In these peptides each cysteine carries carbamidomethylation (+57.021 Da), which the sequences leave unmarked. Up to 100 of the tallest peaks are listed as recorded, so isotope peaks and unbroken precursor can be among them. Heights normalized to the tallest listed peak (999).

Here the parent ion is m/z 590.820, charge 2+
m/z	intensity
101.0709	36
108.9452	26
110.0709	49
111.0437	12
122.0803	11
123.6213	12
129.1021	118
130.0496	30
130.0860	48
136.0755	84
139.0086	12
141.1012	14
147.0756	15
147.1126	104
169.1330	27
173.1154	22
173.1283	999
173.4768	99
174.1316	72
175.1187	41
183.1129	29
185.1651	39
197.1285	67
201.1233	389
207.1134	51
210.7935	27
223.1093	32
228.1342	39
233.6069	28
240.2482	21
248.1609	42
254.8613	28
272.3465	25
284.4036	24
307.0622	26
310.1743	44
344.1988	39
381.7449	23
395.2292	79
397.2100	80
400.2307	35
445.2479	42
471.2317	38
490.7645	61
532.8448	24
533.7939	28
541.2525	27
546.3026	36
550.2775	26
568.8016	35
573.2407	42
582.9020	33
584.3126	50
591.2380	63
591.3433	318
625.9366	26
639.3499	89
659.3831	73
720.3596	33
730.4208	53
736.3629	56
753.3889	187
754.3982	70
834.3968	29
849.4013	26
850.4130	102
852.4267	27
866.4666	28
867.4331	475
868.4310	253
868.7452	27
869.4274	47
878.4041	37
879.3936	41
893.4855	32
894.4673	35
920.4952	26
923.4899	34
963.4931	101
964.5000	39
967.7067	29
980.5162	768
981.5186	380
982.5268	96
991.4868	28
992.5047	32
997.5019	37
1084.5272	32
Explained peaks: 129.1021 is y_1-H2O, 130.0860 is y_1-NH3, 136.0755 is imm Y, 147.1126 is y_1, 173.1283 is a_2, 174.1316 is a_2 13C, 183.1129 is b_2-H2O, 201.1233 is b_2, 228.1342 is int. IN, 310.1743 is y_2, 397.2100 is y_3, 471.2317 is int. NNK[GG], 490.7645 is y_7^2, 584.3126 is int. INNK[GG], 639.3499 is y_4, 736.3629 is y_5-NH3, 753.3889 is y_5, 754.3982 is y_5 13C, 850.4130 is y_6-NH3, 867.4331 is y_6, 868.4310 is y_6 13C, 869.4274 is y_6 13C2, 963.4931 is y_7-NH3, 964.5000 is y_7-NH3 13C, 980.5162 is y_7, 981.5186 is y_7 13C, 982.5268 is y_7 13C2
Proposed sequence: TVINNK[GG]SYK, probability 0.99
Mods: a diglycine remnant of ubiquitin on K6; Elemental formula: C51H85N15O17; Theoretical neutral mass: 1179.6248 Da; Backbone bonds with an ion: 7 of 8; Neutral mass: 1179.625 Da

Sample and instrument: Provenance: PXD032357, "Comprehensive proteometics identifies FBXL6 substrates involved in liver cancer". The sample under study is from Mus musculus. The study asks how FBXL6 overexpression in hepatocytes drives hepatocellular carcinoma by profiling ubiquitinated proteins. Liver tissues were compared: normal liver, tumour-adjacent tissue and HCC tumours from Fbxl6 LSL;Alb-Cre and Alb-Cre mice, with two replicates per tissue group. Conditions of this sample: material: liver tissue; health: tumour-adjacent tissue. Enzymatic digestion was performed using trypsin. How were the spectra acquired? On Orbitrap Fusion, using HCD.